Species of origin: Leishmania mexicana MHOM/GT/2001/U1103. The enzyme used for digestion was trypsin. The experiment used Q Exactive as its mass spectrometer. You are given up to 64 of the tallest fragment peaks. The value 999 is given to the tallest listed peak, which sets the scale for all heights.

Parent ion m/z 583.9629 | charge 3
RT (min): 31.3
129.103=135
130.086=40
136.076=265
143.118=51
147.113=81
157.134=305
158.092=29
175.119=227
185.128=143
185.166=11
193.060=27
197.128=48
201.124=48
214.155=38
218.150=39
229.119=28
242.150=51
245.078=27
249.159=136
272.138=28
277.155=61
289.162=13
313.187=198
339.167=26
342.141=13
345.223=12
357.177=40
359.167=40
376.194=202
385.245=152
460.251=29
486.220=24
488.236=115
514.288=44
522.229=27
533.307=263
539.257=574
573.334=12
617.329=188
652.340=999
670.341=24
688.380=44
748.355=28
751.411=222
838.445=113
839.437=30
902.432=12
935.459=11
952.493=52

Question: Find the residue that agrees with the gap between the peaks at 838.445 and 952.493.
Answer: gap=114.048; residue=asparagine (N); residue mass=114.043

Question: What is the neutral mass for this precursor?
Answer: In daltons, 1748.867, from (m/z − 1.00728) × 3.

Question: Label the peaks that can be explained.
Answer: y1 at 175.119; y2 at 289.162; y3 at 376.194; y4 at 539.257; y5 at 652.340; y6 at 751.411; y7 at 838.445; y8 at 952.493; b2 at 185.128; b3 at 313.187; b6 at 670.341; y1-NH3 at 158.092; y2-NH3 at 272.138; y3-NH3 at 359.167; y4-NH3 at 522.229; y8-NH3 at 935.459; a2 at 157.134; int. LD-CO at 201.124; int. IQ-CO at 214.155; int. LD at 229.119; int. IQ at 242.150; int. DE at 245.078; int. LY-CO at 249.159; int. LY at 277.155; int. QLD at 357.177; int. QLDE at 486.220; immonium Y at 136.076

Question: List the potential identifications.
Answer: AIQLDEQNSVLYSNR (99%)

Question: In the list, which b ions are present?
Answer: b2, b3 and b6.

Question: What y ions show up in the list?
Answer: y1, y2, y3, y4, y5, y6, y7 and y8.

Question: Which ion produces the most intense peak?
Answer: The ion y5 accounts for m/z 652.340: the last 5 residues (LYSNR), charge 1+.

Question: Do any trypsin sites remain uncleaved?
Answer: Missed sites: 0.